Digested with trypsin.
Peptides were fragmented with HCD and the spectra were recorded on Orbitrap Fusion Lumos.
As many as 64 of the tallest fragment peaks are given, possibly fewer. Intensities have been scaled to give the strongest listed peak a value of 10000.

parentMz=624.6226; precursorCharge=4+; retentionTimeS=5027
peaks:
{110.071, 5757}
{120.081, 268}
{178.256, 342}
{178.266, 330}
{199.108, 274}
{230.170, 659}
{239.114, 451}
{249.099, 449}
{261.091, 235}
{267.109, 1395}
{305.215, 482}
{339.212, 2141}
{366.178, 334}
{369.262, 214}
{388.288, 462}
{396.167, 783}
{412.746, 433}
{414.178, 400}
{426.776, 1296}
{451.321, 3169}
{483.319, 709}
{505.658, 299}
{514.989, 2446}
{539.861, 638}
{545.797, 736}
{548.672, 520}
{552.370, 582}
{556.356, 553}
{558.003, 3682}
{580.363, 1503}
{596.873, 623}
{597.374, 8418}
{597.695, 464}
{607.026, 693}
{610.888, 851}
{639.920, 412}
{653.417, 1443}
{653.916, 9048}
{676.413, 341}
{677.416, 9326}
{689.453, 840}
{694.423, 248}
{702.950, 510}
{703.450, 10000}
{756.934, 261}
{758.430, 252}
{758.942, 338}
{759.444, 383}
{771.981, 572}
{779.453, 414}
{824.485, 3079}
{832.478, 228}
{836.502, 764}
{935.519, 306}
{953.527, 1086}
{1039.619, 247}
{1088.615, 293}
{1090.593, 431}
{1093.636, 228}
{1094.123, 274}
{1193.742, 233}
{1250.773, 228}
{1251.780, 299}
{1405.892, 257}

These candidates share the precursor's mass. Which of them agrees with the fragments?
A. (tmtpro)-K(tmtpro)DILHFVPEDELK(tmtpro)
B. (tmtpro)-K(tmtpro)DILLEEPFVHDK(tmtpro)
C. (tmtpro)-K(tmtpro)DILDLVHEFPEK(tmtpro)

The answer is (tmtpro)-K(tmtpro)DILDLVHEFPEK(tmtpro), option C.

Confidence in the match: 99%
Explained peaks: 110.071 is imm(H) | 120.081 is imm(F) | 239.114 is int. HE-CO | 249.099 is int. HE-H2O | 267.109 is int. HE | 305.215 is tag ion | 339.212 is y3++ | 366.178 is int. VHE | 369.262 is b1++ | 396.167 is int. HEF-H2O | 412.746 is y4++ | 414.178 is int. HEF | 426.776 is b2++ | 451.321 is y1 | 483.319 is b3++ | 514.989 is b8+++ | 539.861 is b4++ | 545.797 is y6++ | 558.003 is b9+++ | 580.363 is y2 | 597.374 is b5++ | 607.026 is b10+++ | 653.916 is b6++ | 677.416 is y3 | 703.450 is b7++ | 771.981 is b8++ | 824.485 is y4 | 836.502 is b9++ | 935.519 is y5-H2O | 953.527 is y5 | 1090.593 is y6 | 1193.742 is b5 | 1405.892 is b7